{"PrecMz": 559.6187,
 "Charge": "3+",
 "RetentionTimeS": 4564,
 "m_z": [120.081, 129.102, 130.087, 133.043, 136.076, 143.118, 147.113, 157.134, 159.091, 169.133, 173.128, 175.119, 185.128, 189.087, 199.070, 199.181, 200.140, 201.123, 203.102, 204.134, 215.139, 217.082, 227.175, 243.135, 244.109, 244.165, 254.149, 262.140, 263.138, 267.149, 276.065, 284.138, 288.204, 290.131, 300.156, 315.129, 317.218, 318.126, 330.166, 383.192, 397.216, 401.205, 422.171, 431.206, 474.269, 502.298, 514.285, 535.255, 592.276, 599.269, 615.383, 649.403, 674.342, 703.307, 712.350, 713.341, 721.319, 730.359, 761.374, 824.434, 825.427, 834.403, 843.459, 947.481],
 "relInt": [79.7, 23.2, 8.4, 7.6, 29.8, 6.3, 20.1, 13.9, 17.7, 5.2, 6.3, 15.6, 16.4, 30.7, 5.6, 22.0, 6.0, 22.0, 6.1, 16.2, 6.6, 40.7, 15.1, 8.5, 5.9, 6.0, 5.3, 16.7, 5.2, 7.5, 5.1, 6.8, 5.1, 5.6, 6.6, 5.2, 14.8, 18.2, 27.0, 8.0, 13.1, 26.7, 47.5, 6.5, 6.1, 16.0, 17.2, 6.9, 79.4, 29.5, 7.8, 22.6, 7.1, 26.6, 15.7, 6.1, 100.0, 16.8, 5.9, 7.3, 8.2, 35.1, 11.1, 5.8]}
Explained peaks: 129.10: y1-H2O | 130.09: y1-NH3 | 133.04: Imm-C(cam) | 147.11: y1 | 157.13: internal LA-CO | 173.13: internal LS-CO | 185.13: internal LA | 189.09: a2 | 199.07: b2-H2O | 199.18: internal LI-CO | 201.12: internal LS | 215.14: internal EL-CO | 217.08: b2 | 227.18: internal LI | 243.14: internal EL | 262.14: y2 | 276.07: internal C(cam)D | 300.16: internal IEG | 330.17: b3 | 383.19: b4-H2O | 401.21: b4 | 422.17: y3 | 514.29: b5 | 535.26: y4 | 592.28: y5 | 674.34: y12 2+ | 703.31: y6-H2O | 712.35: b7-H2O | 721.32: y6 | 730.36: b7 | 834.40: y7 | 947.48: y8
Putative peptide: SELALSELIEGIC(cam)DK
Confidence: secure, 99%
Competing matches: none close
Chemical formula: C71H121N17O27S
Error: +0.2 ppm
Share of listed intensity explained: 63%
From protein: DUF3456 domain-containing protein (PSYICH_LOCUS7064, A0A9P0CTB5)
Location: 80-94
Species: Psylliodes chrysocephalus
Residues whose order the peaks leave open: S1-E2, S6-E7

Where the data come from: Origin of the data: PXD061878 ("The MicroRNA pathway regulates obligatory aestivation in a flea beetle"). Derived from Psylliodes chrysocephalus. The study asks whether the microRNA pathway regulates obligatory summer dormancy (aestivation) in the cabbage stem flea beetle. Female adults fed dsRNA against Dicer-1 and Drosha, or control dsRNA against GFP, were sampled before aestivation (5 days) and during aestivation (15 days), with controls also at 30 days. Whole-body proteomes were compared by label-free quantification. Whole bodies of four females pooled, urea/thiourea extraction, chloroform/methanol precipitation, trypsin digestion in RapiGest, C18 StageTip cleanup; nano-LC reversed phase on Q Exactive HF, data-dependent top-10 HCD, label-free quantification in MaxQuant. Conditions of this sample: material: whole body, adult females (pool of 4). Digest: trypsin. Fragmentation used: HCD.